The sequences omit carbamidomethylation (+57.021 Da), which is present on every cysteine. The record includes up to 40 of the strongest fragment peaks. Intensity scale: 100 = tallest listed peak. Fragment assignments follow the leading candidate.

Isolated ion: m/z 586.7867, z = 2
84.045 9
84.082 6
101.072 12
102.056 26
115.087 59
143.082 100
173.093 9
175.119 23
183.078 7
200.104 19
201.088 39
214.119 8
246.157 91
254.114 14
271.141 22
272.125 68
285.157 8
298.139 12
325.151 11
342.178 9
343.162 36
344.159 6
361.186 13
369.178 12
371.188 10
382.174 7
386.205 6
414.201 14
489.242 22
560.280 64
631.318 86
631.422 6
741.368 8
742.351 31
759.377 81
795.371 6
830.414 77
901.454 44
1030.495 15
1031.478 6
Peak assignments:
mz,ion
175.12,y1
246.16,y2
361.19,y3
489.24,y4
560.28,y5
631.32,y6
759.38,y7
830.41,y8
901.45,y9
1030.50,y10
143.08,b2
272.13,b3
343.16,b4
414.20,b5
344.16,y3-NH3
741.37,y7-H2O
742.35,y7-NH3
371.19,y7-H2O^2
254.11,b3-H2O
325.15,b4-H2O
795.37,b9-NH3
115.09,a2
386.21,a5
173.09,int(AQ(deam)-CO)
200.10,int(AQ)
201.09,int(AQ(deam))
271.14,int(AAQ)
342.18,int(AAQA)
84.05,imm Q-NH3
101.07,imm Q
Best candidate: AAQ(deam)AAQAAQDAR (99%)
Formula: C46H77N17O19 | Precursor mass error: +0.6 ppm | Matched intensity: 91% | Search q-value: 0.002 | Protein match: 40S ribosomal protein S3 (FUG_LOCUS465452, A0A2H3HTA7) | Position in protein: 234-245 | Neutral mass: 1171.559 Da

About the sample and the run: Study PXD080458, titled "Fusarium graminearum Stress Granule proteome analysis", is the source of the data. Organism of origin: Fusarium graminearum. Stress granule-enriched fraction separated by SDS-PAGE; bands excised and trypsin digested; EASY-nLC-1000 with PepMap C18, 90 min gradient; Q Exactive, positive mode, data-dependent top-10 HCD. Recorded for this sample: extract: stress granule-enriched fraction. The peptides come from proteins digested with trypsin. The mass spectrometer used for acquisition was Q Exactive.